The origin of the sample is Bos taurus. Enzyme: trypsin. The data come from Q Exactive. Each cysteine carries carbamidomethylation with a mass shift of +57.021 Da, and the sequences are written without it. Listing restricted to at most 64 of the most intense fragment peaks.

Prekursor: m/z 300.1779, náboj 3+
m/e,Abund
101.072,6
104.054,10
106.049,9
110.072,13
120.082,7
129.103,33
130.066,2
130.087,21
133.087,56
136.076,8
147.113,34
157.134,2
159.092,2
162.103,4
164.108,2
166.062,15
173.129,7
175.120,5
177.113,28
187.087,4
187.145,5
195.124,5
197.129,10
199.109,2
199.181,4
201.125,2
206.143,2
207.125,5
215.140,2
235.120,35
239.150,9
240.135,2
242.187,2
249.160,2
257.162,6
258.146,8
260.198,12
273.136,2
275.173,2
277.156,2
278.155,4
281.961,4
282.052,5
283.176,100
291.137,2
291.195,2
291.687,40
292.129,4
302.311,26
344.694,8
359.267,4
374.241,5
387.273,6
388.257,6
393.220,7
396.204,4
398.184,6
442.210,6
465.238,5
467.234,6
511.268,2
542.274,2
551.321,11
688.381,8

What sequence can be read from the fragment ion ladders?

Precursor at m/z 300.1779 and 3+, hence neutral mass 897.512 Da.

Series: y; read from: C-terminus; start: water plus a proton (19.018):
y1 147.113: +128.095 = K
y2 275.173: +128.060 = Q
y3 388.257: +113.084 = L/I
y4 551.321: +163.064 = Y
y5 688.381: +137.060 = H
Remaining mass between the last y ion and MH+: 210.14 = a gap (could be L/I + P, in either order)

These singly charged ions give only part of the sequence: <gap 210.14>HYLQK. L = Leu or Ile.

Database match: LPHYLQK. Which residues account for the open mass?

- LP: calculated 210.137, observed 210.14
The whole peptide comes to 897.507 Da, against 897.512 measured.

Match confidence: 0.99
Matched peaks:
| m/z | ion |
|---|---|
| 147.113 | y1+ |
| 275.173 | y2+ |
| 388.257 | y3+ |
| 551.321 | y4+ |
| 688.381 | y5+ |
| 344.694 | y5++ |
| 393.220 | y6++ |
| 511.268 | b4+ |
| 129.103 | y1-H2O+ |
| 130.087 | y1-NH3+ |
| 257.162 | y2-H2O+ |
| 258.146 | y2-NH3+ |
| 101.072 | immonium Q |
| 110.072 | immonium H |
| 136.076 | immonium Y |